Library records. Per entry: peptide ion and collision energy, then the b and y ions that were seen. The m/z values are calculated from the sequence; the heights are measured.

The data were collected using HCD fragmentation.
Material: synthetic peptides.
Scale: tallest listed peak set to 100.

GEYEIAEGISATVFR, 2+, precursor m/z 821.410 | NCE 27
    [175.119]=4 <y1>
    [187.071]=9 <b2>
    [322.187]=8 <y2>
    [350.135]=20 <b3>
    [421.256]=4 <y3>
    [479.177]=31 <b4>
    [522.303]=10 <y4>
    [592.261]=11 <b5>
    [593.341]=12 <y5>
    [663.298]=10 <b6>
    [680.373]=49 <y6>
    [792.341]=6 <b7>
    [793.457]=14 <y7>
    [849.362]=6 <b8>
    [850.478]=73 <y8>
    [962.447]=6 <b9>
    [979.521]=55 <y9>
    [1049.479]=2 <b10>
    [1050.558]=100 <y10>
    [1163.642]=32 <y11>
    [1292.684]=11 <y12>

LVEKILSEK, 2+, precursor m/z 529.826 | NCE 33
    [147.113]=19 <y1>
    [213.160]=38 <b2>
    [276.155]=5 <y2>
    [342.202]=6 <b3>
    [359.229]=5 <y6++>
    [363.187]=26 <y3>
    [423.750]=13 <y7++>
    [470.297]=8 <b4>
    [473.284]=36 <y8++>
    [476.271]=30 <y4>
    [583.381]=11 <b5>
    [589.356]=33 <y5>
    [696.465]=5 <b6>
    [717.451]=32 <y6>
    [783.497]=2 <b7>
    [846.493]=100 <y7>
    [912.540]=2 <b8>
    [945.562]=21 <y8>

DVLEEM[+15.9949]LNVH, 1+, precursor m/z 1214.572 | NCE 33
    [156.077]=100 <y1>
    [215.103]=28 <b2>
    [255.145]=24 <y2>
    [328.187]=33 <b3>
    [369.188]=53 <y3>
    [457.229]=31 <b4>
    [482.272]=24 <y4>
    [586.272]=40 <b5>
    [629.308]=18 <y5>
    [733.307]=37 <b6>
    [846.391]=22 <b7>
    [960.434]=8 <b8>

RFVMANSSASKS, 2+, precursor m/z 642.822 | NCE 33
    [106.050]=5 <y1>
    [234.145]=42 <y2>
    [304.177]=2 <b2>
    [321.177]=24 <y3>
    [360.187]=6 <b6++>
    [392.214]=9 <y4>
    [403.245]=10 <b3>
    [403.703]=8 <b7++>
    [479.246]=4 <y5>
    [491.237]=2 <y10++>
    [526.253]=3 <b10++>
    [534.286]=14 <b4>
    [566.278]=3 <y6>
    [590.301]=7 <b11++>
    [605.323]=17 <b5>
    [719.366]=25 <b6>
    [751.358]=3 <y8>
    [806.398]=17 <b7>
    [882.399]=3 <y9>
    [893.430]=34 <b8>
    [964.467]=85 <b9>
    [981.467]=3 <y10>
    [1051.499]=100 <b10>

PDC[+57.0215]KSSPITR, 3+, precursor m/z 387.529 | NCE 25
    [175.119]=7 <y1>
    [213.087]=13 <b2>
    [243.655]=97 <y4++>
    [251.110]=5 <b4++>
    [276.167]=28 <y2>
    [287.171]=9 <y5++>
    [294.626]=10 <b5++>
    [338.142]=23 <b6++>
    [373.118]=12 <b3>
    [386.668]=6 <b7++>
    [389.251]=34 <y3>
    [394.735]=8 <y7++>
    [443.210]=2 <b8++>
    [474.750]=45 <y8++>
    [486.303]=100 <y4>
    [501.213]=11 <b4>
    [532.264]=72 <y9++>
    [573.336]=20 <y5>
    [588.245]=4 <b5>
    [660.367]=26 <y6>
    [675.277]=9 <b6>
    [788.462]=5 <y7>

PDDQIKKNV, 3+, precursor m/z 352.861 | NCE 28
    [118.086]=22 <y1>
    [213.087]=31 <b2>
    [232.129]=9 <y2>
    [328.114]=45 <b3>
    [360.224]=24 <y3>
    [413.227]=28 <b7++>
    [422.748]=25 <y7++>
    [456.173]=56 <b4>
    [470.248]=23 <b8++>
    [480.261]=100 <y8++>
    [488.319]=37 <y4>
    [569.257]=17 <b5>
    [601.403]=18 <y5>

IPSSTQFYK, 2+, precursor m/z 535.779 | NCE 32
    [147.113]=5 <y1>
    [211.144]=5 <b2>
    [310.176]=5 <y2>
    [457.245]=4 <y3>
    [479.237]=100 <y8++>
    [585.303]=2 <y4>
    [686.351]=4 <y5>
    [773.383]=16 <y6>
    [860.415]=42 <y7>
    [957.468]=25 <y8>

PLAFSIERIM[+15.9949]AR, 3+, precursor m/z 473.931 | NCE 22
    [211.144]=19 <b2>
    [282.181]=6 <b3>
    [331.692]=1 <y5++>
    [429.250]=1 <b4>
    [452.755]=2 <y7++>
    [496.271]=8 <y8++>
    [569.805]=18 <y9++>
    [605.324]=100 <y10++>
    [661.866]=32 <y11++>
    [662.377]=22 <y5>